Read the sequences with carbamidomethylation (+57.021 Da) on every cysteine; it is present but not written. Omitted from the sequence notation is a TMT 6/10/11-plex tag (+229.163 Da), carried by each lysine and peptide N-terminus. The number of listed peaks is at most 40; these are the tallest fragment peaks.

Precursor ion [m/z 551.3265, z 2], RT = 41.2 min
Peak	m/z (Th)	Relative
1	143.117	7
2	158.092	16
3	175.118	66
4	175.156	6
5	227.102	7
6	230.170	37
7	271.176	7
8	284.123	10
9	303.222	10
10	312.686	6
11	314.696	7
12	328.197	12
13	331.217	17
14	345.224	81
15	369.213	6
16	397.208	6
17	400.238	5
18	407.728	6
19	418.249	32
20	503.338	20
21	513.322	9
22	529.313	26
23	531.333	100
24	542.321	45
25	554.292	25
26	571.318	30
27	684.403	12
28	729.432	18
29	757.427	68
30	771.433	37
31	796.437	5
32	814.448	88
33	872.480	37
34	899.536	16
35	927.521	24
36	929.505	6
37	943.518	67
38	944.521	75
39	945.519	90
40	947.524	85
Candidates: {"TSLPEGIR": "99%"}
Modified residues: only the fixed ones
Formula: C45[13C]4H85N12[15N]O15
Backbone bonds with an ion: 6 of 7
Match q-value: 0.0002
Source protein: Galectin (A0ABI8AAP9)
Protein's organism: Felis catus
Observed mass: 1100.638 Da
Order not fixed by the main ion series: P4-E5
Explained peaks:
175.118,y1
345.224,y3
571.318,y5
684.403,y6
771.433,y7
331.217,b1
418.249,b2
531.333,b3
757.427,b5
814.448,b6
158.092,y1-NH3
271.176,y2-NH3
328.197,y3-NH3
554.292,y5-NH3
400.238,b2-H2O
513.322,b3-H2O
796.437,b6-H2O
303.222,a1
503.338,a3
729.432,a5
542.321,parent-H2O^2
227.102,int. PE
284.123,int. PEG
397.208,int. LPEG
230.170,cleaved tag

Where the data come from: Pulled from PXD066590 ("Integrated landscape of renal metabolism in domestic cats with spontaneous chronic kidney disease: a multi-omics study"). The sample was prepared from Felis catus. Proteins were subjected to digestion with trypsin. Data acquired on Orbitrap Fusion Lumos.